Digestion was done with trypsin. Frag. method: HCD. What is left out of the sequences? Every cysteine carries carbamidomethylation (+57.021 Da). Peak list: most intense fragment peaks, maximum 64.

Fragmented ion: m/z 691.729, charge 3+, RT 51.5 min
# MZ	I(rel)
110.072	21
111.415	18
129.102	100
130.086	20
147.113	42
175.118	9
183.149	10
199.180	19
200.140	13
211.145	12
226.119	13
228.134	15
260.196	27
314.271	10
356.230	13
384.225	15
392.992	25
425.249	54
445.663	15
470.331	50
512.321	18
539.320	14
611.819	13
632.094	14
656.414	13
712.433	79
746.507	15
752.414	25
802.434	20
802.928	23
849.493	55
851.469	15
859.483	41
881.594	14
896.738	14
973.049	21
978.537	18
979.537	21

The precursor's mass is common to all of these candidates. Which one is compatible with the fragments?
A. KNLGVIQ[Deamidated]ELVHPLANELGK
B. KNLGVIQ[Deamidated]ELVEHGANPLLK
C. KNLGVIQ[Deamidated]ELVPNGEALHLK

Answer: B

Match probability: 0.99
Ions assigned: 110.072 immonium H, 129.102 y1-H2O, 130.086 y1-NH3, 147.113 y1, 183.149 int. PL-CO, 200.140 int. NL-CO, 211.145 int. PL, 226.119 b2-NH3, 228.134 int. NL, 260.196 y2, 356.230 b3, 384.225 int. NLGV, 425.249 y8(2+), 470.331 y4, 512.321 b5, 539.320 b10-H2O(2+), 712.433 y7, 802.434 b15(2+), 849.493 y8, 859.483 y16(2+), 973.049 y18(2+), 978.537 y9, 979.537 b9-NH3